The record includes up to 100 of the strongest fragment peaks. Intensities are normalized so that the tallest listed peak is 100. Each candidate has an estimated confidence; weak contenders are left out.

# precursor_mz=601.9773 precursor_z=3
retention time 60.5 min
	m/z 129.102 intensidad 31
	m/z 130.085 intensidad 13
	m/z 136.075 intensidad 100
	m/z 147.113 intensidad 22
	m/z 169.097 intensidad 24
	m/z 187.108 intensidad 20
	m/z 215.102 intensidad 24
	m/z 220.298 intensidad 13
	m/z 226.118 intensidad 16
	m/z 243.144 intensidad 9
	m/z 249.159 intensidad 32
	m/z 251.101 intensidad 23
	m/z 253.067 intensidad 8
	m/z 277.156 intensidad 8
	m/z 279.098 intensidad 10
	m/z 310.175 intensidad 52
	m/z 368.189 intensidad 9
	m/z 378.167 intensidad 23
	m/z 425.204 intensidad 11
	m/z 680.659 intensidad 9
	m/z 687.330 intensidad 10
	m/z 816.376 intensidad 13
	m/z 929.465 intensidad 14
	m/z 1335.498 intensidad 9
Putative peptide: VDYIAANKIEYVDYK
Posterior probability: 99%
Modified residues: none | Monoisotopic mass: 1802.9091 Da | Mass error: +0.6 ppm | Backbone bonds with an ion: 8 of 14 | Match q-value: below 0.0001 | Protein: Small ribosomal subunit protein bS18 (rpsR, P66472) | Protein positions: 15-29
Fragment matches: 129.102 (y1-H2O); 130.085 (y1-NH3); 136.075 (immonium Y); 147.113 (y1); 187.108 (a2); 215.102 (b2); 243.144 (internal NK); 249.159 (internal YI-CO); 251.101 (internal DY-CO); 277.156 (internal YI); 279.098 (internal DY); 310.175 (y2); 378.167 (b3); 425.204 (y3); 687.330 (y5); 816.376 (y6); 929.465 (y7)

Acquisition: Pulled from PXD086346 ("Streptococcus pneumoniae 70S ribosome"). Sample organism: Streptococcus pneumoniae TIGR4. Sample conditions: strain: TIGR4; material: purified 70S ribosome; genotype: wild type; extract: in-gel trypsin digest, three gel slices. Peptides were produced with trypsin as the protease. MS/MS acquired on Q Exactive HF.